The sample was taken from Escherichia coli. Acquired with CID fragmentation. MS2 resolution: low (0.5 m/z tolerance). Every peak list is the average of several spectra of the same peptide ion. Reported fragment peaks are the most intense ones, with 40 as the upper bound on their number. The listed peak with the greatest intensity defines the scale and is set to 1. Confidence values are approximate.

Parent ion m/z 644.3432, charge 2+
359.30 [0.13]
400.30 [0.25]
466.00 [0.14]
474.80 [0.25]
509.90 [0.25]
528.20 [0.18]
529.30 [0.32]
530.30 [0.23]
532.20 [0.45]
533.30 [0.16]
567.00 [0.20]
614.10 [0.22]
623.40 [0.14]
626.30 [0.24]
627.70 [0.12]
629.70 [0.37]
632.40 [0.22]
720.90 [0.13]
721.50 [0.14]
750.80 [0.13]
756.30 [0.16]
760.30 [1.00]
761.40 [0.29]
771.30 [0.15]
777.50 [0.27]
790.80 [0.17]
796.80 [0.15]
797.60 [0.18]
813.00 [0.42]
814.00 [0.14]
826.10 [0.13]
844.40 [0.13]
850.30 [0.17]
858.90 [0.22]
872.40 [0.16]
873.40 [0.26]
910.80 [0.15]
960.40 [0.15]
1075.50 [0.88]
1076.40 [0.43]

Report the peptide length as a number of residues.
A total of 11 residues.

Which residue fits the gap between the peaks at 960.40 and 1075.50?
The residue mass of aspartate (D) is 115.03, which matches the gap of 115.10.

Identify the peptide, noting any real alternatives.
VIDSLDIDEIR (99%)

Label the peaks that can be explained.
| m/z | ion |
|---|---|
| 528.20 | b5 |
| 529.30 | y9-H2O(2+) |
| 532.20 | y4 |
| 533.30 | y4 iso1 |
| 756.30 | b7 |
| 760.30 | y6 |
| 761.40 | y6 iso1 |
| 873.40 | y7 |
| 960.40 | y8 |
| 1075.50 | y9 |
| 1076.40 | y9 iso1 |

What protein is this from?
Probable phospholipid transport protein YdbH (ydbH, P52645), residues 374 to 384.

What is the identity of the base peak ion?
m/z 760.30 corresponds to y6, i.e. the last 6 residues (DIDEIR), charge 1+.

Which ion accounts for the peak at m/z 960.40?
m/z 960.40 = y8; the last 8 residues (SLDIDEIR), charge 1+.

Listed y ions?
y4, y6, y7, y8 and y9.